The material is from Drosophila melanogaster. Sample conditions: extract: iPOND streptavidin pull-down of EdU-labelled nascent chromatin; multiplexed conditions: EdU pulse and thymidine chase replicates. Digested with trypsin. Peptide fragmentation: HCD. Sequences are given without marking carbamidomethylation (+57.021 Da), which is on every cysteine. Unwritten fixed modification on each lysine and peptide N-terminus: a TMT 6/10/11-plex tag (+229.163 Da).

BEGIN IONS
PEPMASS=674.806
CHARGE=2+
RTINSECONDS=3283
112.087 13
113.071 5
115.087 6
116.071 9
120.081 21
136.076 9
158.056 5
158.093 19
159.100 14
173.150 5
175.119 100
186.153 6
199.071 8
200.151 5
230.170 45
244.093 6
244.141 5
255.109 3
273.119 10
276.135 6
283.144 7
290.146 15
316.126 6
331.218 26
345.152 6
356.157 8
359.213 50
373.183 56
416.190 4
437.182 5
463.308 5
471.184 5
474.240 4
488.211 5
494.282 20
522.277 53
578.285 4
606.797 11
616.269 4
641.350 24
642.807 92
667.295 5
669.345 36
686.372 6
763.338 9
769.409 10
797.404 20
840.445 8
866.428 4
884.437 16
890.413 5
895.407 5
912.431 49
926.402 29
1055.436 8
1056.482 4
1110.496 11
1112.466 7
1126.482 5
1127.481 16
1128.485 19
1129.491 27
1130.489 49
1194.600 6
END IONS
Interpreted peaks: 112.087 imm(R-NH3); 120.081 imm(F); 136.076 imm(Y); 158.093 y1-NH3; 175.119 y1; 230.170 cleaved tag; 244.093 internal-QD; 273.119 y2-NH3; 276.135 internal-FQ; 290.146 y2; 331.218 a1; 359.213 b1; 373.183 y3-CH4SO; 437.182 y3; 488.211 y4-CH4SO; 494.282 a2; 522.277 b2; 616.269 y5-CH4SO; 641.350 a3; 642.807 prec-CH4SO++; 669.345 b3; 763.338 y6-CH4SO; 769.409 a4; 797.404 b4; 884.437 a5; 895.407 b5-NH3; 912.431 b5; 926.402 y7-CH4SO; 1110.496 b7-CH4SO
Proposed sequence: EYFQDM(ox)DR (prob. 99%)
Mods: oxidation on M6 | Theoretical neutral mass: 1347.5968 Da | Bond coverage: 7 of 7 | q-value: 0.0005 | From protein: DNA topoisomerase 2 (Top2, P15348) | Position in protein: 606-613 | Organism: Drosophila melanogaster | Residues the ladder does not order: none